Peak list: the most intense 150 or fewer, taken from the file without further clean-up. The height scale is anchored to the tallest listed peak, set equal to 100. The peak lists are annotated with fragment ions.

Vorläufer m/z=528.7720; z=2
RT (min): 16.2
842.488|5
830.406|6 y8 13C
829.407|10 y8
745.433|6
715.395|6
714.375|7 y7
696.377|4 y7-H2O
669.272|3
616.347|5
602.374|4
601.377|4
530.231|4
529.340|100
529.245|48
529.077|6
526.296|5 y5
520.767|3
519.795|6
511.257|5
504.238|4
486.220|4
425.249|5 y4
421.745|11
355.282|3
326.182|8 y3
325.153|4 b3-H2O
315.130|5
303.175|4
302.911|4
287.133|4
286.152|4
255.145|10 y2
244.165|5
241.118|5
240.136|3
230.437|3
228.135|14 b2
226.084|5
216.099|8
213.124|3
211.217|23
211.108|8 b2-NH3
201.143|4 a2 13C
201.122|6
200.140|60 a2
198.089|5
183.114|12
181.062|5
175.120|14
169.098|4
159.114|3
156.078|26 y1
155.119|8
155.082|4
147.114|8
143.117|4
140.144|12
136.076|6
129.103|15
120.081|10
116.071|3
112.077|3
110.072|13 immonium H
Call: NLDSTTVAVH
Confidence: near certain, 99%
Other contenders: none close
Elemental formula: C44H73N13O17; Share of listed intensity explained: 30%; Bond coverage: 7 of 9; Protein match: Cysteine and glycine-rich protein 1 (CSRP1, P21291); Residues: 43-52; Protein's organism: Homo sapiens; Cleavage: one end was not made by the enzyme; Stretches of unproven order: N1-L2, S4-T5

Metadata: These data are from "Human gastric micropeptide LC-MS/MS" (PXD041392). Species of origin: Homo sapiens. Proteins were digested with trypsin. Instrument used: Orbitrap Fusion Lumos.